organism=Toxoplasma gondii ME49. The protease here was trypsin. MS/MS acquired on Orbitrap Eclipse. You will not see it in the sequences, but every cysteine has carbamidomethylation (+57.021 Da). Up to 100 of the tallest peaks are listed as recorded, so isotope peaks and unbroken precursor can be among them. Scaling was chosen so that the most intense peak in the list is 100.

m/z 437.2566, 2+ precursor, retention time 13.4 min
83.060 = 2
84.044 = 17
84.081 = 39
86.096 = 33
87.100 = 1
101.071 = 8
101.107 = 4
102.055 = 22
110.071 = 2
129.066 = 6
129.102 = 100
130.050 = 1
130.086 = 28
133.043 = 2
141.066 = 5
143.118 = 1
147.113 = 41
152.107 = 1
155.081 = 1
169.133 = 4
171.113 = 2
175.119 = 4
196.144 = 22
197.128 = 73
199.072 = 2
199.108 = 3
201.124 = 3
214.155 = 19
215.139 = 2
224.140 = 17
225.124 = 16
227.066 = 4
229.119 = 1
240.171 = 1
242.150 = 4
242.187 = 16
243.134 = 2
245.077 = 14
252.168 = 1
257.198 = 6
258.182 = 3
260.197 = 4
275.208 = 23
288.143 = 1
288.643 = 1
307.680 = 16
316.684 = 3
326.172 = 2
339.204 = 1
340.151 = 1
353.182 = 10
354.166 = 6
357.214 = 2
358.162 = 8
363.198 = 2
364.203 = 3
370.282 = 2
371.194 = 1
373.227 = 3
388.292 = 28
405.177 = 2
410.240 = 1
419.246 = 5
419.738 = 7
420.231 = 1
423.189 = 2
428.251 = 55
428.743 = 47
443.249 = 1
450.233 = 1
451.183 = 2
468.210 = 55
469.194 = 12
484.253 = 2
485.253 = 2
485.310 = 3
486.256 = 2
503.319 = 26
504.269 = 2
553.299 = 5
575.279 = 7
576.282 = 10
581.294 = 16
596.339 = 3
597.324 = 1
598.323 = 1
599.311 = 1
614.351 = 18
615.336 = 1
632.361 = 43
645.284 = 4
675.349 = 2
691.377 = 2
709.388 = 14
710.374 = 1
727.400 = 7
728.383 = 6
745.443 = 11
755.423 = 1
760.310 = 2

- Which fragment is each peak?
  147.113 y1, 275.208 y2, 388.292 y3, 503.319 y4, 632.361 y5, 316.684 y5^2+, 745.443 y6, 373.227 y6^2+, 242.150 b2, 371.194 b3, 727.400 b6, 364.203 b6^2+, 129.102 y1-H2O, 130.086 y1-NH3, 257.198 y2-H2O, 258.182 y2-NH3, 370.282 y3-H2O, 485.310 y4-H2O, 614.351 y5-H2O, 615.336 y5-NH3, 307.680 y5-H2O^2+, 224.140 b2-H2O, 225.124 b2-NH3, 353.182 b3-H2O, 354.166 b3-NH3, 468.210 b4-H2O, 469.194 b4-NH3, 581.294 b5-H2O, 709.388 b6-H2O, 710.374 b6-NH3, 101.071 a1, 214.155 a2, 428.251 p-H2O^2+, 428.743 p-NH3^2+, 201.124 int(DL-CO), 215.139 int(LE-CO), 227.066 int(ED-H2O), 229.119 int(DL), 242.187 int(LK), 243.134 int(LE), 245.077 int(ED), 340.151 int(LED-H2O), 357.214 int(DLK), 358.162 int(LED), 486.256 int(EDLK), 84.044 immonium E-H2O, 84.081 immonium K-NH3, 86.096 immonium L/I, 101.107 immonium K, 102.055 immonium E, 87.100 immonium L/I iso1

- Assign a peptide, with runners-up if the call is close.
  QLEDLKK (prob. 99%)

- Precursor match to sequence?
  Computed m/z 437.2556, giving +2.2 ppm error.

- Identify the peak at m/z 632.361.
  At m/z 632.361: y5, corresponding to the last 5 residues (EDLKK), charge 1+.

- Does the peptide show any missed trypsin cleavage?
  The peptide has 1, after K6.